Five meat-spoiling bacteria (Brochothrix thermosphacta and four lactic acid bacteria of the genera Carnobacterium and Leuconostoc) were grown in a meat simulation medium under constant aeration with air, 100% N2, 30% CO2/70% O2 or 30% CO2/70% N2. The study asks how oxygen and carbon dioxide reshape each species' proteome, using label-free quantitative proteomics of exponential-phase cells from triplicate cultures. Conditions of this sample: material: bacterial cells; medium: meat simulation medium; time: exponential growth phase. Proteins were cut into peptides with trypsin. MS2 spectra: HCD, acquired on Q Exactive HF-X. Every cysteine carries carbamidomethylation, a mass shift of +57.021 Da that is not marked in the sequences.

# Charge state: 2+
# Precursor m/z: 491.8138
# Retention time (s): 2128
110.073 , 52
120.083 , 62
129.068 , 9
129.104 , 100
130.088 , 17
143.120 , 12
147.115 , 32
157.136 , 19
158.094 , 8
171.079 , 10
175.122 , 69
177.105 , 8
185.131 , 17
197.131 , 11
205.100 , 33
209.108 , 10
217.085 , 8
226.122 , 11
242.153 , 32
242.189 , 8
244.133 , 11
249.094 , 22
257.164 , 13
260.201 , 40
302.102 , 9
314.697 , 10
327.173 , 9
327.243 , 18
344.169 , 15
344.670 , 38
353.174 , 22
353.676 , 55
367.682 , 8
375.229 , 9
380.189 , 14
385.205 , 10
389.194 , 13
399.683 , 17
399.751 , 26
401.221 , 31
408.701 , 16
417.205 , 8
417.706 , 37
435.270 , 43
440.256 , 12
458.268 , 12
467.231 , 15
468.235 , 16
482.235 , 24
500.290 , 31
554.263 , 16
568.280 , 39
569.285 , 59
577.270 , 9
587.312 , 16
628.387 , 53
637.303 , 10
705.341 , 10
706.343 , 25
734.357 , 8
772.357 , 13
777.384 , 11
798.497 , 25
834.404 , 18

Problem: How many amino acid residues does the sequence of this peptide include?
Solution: The peptide is 9 residues long.

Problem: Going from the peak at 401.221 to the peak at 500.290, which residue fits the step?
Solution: Difference 99.069, in line with valine (V) (residue mass 99.068).

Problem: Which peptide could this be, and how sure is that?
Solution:
1) LAGIKVPER [99%]

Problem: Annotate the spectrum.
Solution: {"y1": 175.122, "y5": 628.387, "y8(2+)": 435.270, "b3": 242.153, "y3": 401.221, "y4": 500.290, "y7(2+)": 399.751, "y7": 798.497, "a2": 157.136, "b2": 185.131, "y5(2+)": 314.697, "y1-17": 158.094}